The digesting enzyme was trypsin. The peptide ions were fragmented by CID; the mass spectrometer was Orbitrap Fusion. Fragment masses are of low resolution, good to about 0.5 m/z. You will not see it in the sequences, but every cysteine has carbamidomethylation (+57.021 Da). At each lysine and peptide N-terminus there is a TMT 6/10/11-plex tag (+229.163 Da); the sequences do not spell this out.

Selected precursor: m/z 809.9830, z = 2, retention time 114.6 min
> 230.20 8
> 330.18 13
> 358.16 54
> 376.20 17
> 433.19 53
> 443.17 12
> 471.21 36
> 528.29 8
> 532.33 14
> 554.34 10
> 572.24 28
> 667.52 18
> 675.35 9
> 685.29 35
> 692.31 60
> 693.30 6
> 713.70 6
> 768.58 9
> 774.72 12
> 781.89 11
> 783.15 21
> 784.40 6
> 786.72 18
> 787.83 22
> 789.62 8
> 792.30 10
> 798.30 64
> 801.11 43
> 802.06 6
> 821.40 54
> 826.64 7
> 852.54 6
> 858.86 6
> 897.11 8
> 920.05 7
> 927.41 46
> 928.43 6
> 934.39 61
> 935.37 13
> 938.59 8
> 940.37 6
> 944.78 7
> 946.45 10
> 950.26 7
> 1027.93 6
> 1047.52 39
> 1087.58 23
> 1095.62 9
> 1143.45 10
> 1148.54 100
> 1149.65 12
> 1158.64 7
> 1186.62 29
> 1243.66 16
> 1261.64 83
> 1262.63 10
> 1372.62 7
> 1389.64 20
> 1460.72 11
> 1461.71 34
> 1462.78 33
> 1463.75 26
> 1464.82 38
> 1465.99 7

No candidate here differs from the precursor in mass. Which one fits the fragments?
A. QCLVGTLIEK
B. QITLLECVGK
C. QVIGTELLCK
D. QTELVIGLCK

Which one? B, QITLLECVGK. The b and y ion matches total 5 for A, 18 for B, 4 for C and 4 for D.

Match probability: 0.99
Assigned peaks:
- a1, 330.18
- b1, 358.16
- y1, 376.20
- y2, 433.19
- a2, 443.17
- b2, 471.21
- y3, 532.33
- b3-H2O, 554.34
- b3, 572.24
- y4-NH3, 675.35
- b4, 685.29
- y4, 692.31
- y4 13C, 693.30
- b5, 798.30
- parent-H2O²⁺, 801.11
- y5, 821.40
- b6, 927.41
- b6 13C, 928.43
- y6, 934.39
- y6 13C, 935.37
- y7, 1047.52
- b7, 1087.58
- y8, 1148.54
- y8 13C, 1149.65
- a8, 1158.64
- b8, 1186.62
- b9 or y9-H2O, 1243.66
- y9, 1261.64
- y9 13C, 1262.63